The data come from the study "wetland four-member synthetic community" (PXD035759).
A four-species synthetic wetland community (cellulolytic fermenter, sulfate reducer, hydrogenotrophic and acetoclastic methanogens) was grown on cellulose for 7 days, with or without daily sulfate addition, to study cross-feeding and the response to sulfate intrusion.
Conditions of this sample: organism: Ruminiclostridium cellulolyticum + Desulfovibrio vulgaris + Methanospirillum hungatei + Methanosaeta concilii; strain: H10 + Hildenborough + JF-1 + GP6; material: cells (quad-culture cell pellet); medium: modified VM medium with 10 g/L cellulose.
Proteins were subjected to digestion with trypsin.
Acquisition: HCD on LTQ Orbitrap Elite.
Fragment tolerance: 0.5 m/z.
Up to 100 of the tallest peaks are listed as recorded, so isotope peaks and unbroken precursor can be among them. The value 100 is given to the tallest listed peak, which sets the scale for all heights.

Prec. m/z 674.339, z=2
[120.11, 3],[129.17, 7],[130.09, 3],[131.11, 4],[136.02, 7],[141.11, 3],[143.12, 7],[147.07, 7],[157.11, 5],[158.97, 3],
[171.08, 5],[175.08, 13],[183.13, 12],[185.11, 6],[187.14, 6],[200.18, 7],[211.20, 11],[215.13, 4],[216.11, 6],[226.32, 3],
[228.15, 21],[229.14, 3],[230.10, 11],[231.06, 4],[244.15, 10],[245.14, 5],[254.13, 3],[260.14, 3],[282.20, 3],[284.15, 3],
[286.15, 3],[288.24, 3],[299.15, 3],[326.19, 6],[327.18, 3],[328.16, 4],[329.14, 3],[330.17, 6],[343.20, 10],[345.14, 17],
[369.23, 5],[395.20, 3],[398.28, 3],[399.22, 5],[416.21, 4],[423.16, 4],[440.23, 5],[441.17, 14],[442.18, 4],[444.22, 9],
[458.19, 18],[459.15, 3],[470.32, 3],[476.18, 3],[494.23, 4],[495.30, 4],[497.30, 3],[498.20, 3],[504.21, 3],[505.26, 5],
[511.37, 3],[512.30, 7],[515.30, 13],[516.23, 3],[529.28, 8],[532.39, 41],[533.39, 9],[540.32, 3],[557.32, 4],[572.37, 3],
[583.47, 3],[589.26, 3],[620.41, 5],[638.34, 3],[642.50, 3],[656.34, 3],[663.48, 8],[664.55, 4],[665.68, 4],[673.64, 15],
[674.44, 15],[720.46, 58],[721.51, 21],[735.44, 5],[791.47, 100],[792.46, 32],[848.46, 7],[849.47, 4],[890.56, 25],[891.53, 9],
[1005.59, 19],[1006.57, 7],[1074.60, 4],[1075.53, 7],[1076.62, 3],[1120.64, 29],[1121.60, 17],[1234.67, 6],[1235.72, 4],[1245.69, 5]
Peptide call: LNDDVAGMPFIR (0.99)
PTMs: none
Molecular formula: C59H94N16O18S
Monoisotopic mass: 1346.6653 Da
Explained intensity: 62%
Cleavages seen: 10 of 11
Protein match: Peptidase S74 domain-containing protein (Ccel_1515, B8I241)
Position in protein: 224-235
Taxon: Ruminiclostridium cellulolyticum
Measured neutral mass: 1346.663 Da
Ion assignments: y1 175.08, y2 288.24, y4 532.39, y5 663.48, y6 720.46, y7 791.47, y8 890.56, y9 1005.59, y10 1120.64, y11 1234.67, b2 228.15, b3 343.20, b4 458.19, b5 557.32, y4-NH3 515.30, b2-NH3 211.20, b3-NH3 326.19, b4-H2O 440.23, b4-NH3 441.17, b5-NH3 540.32, a2 200.18, a5 529.28, F immonium 120.11, b4-NH3 isotope 442.18, b4 isotope 459.15, y4-NH3 isotope 516.23, y4 isotope 533.39, y5 isotope 664.55, y6 isotope 721.51, y7 isotope 792.46, y8 isotope 891.53, y9 isotope 1006.57, y10 isotope 1121.60, y11 isotope 1235.72